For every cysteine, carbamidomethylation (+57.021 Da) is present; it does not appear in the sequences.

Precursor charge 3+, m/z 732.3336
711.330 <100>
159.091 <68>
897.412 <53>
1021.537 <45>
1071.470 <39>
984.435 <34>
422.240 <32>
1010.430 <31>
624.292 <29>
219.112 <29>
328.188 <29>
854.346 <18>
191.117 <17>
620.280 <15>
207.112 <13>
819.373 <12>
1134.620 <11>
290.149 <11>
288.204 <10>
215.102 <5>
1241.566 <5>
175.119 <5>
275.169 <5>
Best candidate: FAAFCQEVGLSSWSSDFGAK as its M+1 isotope
Probability: 0.85
Runners-up: -
Monoisotopic mass: 2192.9837 Da
Precursor neutral mass: 2193.979 Da (M+1 peak)
Residues the ladder does not order: F1-A2, F4-E7, S15-D16, G18-K20
Matched peaks:
imm. W	159.091
a2	191.117
b2	219.112
y3	275.169
b3	290.149
y4	422.240
y6	624.292
y7	711.330
b7	854.346
y8	897.412
y9	984.435
b9	1010.430
y10	1071.470
y12	1241.566

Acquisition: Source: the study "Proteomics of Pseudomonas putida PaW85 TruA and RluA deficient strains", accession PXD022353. Source organism: Pseudomonas putida KT2440. Recorded for this sample: strain: PaW85 (KT2440 isogenic); material: whole cells; genotype: truA deletion; medium: M9 glucose + casamino acids; time: mid-log phase. Proteins were proteolysed with trypsin. The instrument in this experiment was LTQ Orbitrap XL.